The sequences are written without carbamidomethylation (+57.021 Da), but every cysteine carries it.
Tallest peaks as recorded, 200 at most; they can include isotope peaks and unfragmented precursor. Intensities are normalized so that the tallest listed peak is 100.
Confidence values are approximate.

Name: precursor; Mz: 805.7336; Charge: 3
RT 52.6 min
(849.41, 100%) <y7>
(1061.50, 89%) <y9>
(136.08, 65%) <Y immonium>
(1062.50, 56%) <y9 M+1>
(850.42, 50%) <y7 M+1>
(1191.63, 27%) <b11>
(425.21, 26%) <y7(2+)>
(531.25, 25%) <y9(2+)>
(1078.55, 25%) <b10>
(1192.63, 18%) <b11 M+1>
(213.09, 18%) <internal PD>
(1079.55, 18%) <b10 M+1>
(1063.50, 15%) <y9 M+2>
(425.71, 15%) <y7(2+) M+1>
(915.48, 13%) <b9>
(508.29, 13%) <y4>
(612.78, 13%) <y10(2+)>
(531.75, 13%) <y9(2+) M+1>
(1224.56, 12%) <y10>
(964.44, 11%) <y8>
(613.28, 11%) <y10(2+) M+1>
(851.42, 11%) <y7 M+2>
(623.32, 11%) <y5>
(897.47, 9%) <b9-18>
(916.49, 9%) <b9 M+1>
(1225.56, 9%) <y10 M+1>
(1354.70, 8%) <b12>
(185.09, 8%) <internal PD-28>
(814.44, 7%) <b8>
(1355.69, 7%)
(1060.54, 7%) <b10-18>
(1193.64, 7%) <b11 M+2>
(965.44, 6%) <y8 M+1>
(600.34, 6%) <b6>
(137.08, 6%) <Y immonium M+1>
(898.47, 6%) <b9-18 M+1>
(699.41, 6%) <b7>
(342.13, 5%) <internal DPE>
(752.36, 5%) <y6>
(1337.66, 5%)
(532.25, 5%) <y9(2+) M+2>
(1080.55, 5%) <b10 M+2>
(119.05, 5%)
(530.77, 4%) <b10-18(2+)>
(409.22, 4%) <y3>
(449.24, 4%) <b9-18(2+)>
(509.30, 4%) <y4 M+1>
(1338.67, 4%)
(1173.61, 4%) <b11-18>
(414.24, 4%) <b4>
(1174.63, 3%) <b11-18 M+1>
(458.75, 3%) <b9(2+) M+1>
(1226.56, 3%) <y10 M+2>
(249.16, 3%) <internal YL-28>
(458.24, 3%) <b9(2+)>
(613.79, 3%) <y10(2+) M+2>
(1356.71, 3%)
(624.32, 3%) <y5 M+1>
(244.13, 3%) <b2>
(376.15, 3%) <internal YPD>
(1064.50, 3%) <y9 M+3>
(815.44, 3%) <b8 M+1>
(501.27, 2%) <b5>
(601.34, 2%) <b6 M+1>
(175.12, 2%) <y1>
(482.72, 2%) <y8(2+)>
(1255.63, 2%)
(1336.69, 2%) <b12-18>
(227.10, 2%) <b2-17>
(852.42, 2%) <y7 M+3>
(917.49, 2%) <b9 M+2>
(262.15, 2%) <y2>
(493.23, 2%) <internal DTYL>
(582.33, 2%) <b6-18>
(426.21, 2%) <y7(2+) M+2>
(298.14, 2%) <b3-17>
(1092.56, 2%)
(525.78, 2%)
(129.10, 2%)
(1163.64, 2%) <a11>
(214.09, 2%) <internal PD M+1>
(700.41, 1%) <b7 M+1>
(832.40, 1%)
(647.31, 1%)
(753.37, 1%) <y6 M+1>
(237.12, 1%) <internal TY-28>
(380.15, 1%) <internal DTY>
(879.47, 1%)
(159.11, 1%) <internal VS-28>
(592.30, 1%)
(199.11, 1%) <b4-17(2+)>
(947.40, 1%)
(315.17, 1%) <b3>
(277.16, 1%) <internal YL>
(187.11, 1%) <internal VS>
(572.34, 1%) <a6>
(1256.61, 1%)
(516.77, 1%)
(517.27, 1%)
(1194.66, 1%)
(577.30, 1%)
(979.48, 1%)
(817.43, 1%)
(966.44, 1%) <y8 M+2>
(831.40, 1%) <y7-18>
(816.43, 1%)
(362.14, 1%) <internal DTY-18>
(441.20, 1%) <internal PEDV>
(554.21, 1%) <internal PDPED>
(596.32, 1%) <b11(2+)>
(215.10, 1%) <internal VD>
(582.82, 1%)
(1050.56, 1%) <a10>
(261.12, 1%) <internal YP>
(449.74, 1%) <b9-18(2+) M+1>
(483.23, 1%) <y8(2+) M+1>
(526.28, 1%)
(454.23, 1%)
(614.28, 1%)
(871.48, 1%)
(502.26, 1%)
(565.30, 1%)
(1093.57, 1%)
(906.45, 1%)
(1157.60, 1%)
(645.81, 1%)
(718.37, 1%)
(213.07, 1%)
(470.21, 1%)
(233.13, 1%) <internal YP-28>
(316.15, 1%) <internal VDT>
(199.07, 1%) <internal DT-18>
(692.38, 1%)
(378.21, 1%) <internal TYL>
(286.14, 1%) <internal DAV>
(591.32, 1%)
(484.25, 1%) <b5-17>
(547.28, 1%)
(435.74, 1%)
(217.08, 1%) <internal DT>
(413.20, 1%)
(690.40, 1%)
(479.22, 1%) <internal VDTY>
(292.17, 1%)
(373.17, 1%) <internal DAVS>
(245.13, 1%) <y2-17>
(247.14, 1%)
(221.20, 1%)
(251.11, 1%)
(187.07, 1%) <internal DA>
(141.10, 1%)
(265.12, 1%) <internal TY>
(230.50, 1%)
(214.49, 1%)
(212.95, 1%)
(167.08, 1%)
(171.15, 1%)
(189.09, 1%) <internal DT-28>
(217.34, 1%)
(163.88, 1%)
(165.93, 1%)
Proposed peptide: KDAVSVVDTYLYPDPEDVFSR [0.99]
Formula: C109H163N25O37; Calculated mass: 2414.1642 Da; Precursor error: +6.1 ppm; Share of listed intensity explained: 93%; Protein: Deoxyribonuclease-1-like 2 (DNASE1L2, Q92874); Position in protein: 107-127; Neutral mass: 2414.179 Da

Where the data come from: Source species: Homo sapiens. Proteolysis was carried out with trypsin. The fragmentation method was HCD.